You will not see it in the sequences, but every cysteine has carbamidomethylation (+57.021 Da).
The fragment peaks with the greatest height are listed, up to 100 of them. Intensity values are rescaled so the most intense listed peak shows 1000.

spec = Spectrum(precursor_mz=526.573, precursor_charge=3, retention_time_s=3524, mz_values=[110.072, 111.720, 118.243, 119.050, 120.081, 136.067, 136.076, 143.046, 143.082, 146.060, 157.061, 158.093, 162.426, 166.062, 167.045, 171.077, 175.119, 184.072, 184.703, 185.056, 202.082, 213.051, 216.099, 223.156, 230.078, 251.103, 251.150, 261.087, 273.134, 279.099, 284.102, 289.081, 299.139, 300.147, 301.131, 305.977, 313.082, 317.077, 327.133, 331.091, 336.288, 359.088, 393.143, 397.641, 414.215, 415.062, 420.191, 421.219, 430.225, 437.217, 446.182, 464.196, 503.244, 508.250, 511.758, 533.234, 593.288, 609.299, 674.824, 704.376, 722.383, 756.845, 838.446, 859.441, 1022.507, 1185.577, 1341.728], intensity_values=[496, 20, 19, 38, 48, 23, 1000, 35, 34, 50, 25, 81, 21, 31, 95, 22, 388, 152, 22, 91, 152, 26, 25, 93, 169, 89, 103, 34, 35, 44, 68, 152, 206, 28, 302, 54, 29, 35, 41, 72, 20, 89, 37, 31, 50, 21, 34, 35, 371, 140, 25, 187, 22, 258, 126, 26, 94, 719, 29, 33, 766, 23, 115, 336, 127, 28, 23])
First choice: NDYYYHLTAFDR
Match probability: 0.99
Elemental formula: C73H96N18O22; Share of listed intensity explained: 81%; Backbone bonds with an ion: 9 of 11; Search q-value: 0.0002; Taxon: Clostridioides difficile
Identified fragments: imm H at 110.072 | imm F at 120.081 | imm Y at 136.076 | y(1)-NH3 at 158.093 | y(1) at 175.119 | a(2) at 202.082 | b(2)-NH3 at 213.051 | int. HL-CO at 223.156 | b(2) at 230.078 | int. DY-CO at 251.103 | int. HL at 251.150 | int. YH-CO at 273.134 | int. DY at 279.099 | int. YY-CO at 299.139 | int. YH at 301.131 | int. YY at 327.133 | b(3) at 393.143 | int. YHL at 414.215 | y(3)-NH3 at 420.191 | y(7)-H2O++ at 421.219 | y(7)++ at 430.225 | y(3) at 437.217 | int. YYH at 464.196 | y(8)-NH3++ at 503.244 | y(4) at 508.250 | y(8)++ at 511.758 | y(9)++ at 593.288 | y(5) at 609.299 | y(10)++ at 674.824 | y(6)-H2O at 704.376 | y(6) at 722.383 | y(7) at 859.441 | y(8) at 1022.507 | y(9) at 1185.577

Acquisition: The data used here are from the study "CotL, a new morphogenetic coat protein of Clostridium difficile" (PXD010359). Species of origin: Clostridioides difficile 630. The sample: strain: 630; material: spores; extract: total spore proteins, urea 8 M. Enzymatic digestion was performed using trypsin. Fragmentation was carried out by HCD, with Q Exactive HF as the instrument.